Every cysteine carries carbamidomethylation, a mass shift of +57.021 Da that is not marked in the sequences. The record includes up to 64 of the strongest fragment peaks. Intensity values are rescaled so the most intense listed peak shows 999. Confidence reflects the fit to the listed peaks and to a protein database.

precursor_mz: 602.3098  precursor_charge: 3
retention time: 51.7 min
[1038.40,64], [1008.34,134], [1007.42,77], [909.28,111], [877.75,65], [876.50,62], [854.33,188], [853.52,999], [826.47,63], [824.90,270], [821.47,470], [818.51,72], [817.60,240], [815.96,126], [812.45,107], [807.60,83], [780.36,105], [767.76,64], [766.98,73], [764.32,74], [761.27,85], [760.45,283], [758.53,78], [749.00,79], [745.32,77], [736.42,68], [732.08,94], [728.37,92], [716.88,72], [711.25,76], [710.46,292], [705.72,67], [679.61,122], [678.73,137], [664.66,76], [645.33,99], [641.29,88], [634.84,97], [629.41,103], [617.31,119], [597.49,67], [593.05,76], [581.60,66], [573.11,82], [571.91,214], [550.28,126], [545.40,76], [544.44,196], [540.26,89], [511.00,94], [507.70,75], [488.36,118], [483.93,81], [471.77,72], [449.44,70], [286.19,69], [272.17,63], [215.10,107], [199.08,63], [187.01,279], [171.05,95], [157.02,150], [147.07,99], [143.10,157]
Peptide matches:
1. VGEYVDHEIKM(ox)ELVK	99%
Chemical formula: C80H129N19O26S; Theoretical neutral mass: 1803.9077 Da; Backbone bonds with an ion: 10 of 14; Neutral mass: 1803.908 Da
Ion assignments: 853.52 -> y14++; 760.45 -> y12++; 824.90 -> y13++; 571.91 -> y9++; 157.02 -> b2; 678.73 -> y11++; 815.96 -> y13-H2O++; 617.31 -> y5-H2O; 488.36 -> y4; 780.36 -> b13++; 629.41 -> y10++; 147.07 -> y1; 645.33 -> b6-H2O; 745.32 -> y6-H2O; 286.19 -> b3; 876.50 -> y7

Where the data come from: The biological material was derived from Filifactor alocis. Recorded for this sample: material: cells; medium: fastidious anaerobe agar; time: 3 days; extract: tryptic digest (PreOmics iST). Digested with trypsin. MS instrument: Orbitrap Fusion | fragmentation: HCD. Fragments were measured at unit resolution, so match them within 0.5 m/z.